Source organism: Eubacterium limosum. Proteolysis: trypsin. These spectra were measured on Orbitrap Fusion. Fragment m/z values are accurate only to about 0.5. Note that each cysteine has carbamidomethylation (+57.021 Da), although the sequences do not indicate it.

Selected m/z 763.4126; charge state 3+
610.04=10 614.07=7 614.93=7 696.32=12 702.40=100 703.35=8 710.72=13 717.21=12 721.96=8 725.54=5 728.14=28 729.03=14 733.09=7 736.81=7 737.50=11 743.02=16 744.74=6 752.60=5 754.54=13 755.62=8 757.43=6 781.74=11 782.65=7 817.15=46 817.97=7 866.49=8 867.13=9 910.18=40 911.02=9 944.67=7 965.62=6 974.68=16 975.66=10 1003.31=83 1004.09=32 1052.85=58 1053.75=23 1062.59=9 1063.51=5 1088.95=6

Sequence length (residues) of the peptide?
20 residues long.

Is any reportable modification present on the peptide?
No modifications to list.

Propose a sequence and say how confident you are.
LAVGESVAETLRPIQEEYKR [near certain]

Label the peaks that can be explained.
y18 3+ (702.40); y17 2+ (1003.31); y18 2+ (1052.85); y13 2+ (817.15); y15 2+ (910.18); y16 2+ (974.68); y11 2+ (717.21); y12 2+ (781.74); y9 2+ (610.04); y8 (1062.59); y14 2+ (866.49); b12 2+ (614.07); y8 iso1 (1063.51)

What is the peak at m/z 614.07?
m/z 614.07, ion b12 2+, the first 12 residues (LAVGESVAETLR), charge 2+.

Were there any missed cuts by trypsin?
Cleavage was missed after K19, for a total of 1.